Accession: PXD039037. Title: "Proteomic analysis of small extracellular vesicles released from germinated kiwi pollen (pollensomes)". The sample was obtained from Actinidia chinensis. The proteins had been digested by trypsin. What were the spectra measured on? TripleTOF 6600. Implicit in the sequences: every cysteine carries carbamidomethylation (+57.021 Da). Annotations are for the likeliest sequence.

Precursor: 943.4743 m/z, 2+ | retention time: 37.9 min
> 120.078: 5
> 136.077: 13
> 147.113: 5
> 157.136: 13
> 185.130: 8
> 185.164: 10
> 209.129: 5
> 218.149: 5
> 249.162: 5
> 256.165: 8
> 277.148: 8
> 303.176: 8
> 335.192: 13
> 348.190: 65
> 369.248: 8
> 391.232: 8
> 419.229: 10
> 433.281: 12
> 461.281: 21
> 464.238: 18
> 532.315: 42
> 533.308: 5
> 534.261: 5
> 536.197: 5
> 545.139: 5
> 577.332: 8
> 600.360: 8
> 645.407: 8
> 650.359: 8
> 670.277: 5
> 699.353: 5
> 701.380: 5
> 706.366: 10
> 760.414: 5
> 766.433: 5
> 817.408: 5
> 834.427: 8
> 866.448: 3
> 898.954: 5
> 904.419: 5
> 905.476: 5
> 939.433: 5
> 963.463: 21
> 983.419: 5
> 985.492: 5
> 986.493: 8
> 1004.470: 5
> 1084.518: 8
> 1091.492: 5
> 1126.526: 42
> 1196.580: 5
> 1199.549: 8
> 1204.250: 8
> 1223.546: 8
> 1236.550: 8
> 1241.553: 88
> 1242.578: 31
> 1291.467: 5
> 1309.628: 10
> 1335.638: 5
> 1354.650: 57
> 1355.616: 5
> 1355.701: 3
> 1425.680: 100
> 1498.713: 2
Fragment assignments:
y1 +K 147.113
y3 +TS 335.192
y4 +E 464.238
y6 +EL 706.366
y7 +Q 834.427
y8 +E 963.463
y9 +Y 1126.526
y10 +D 1241.553
y11 +L 1354.650
y12 +A 1425.680
b2 +LA 185.130
b3 +Y 348.190
b4 +I 461.281
b5 +A 532.315
b6 +L 645.407
b7 +D 760.414
b11 1309.628
y7-NH3 817.408
y10-H2O 1223.546
b8-H2O 905.476
a2 157.136
a4 433.281
internal AYIA 419.229
internal DYEQ 536.197
imm Y 136.077
Match: LAYIALDYEQELETSK
Match confidence: 99%
Lower-ranked matches: -
Molecular formula: C85H132N18O30; Calculated monoisotopic mass: 1884.9357 Da; Mass error: -0.9 ppm; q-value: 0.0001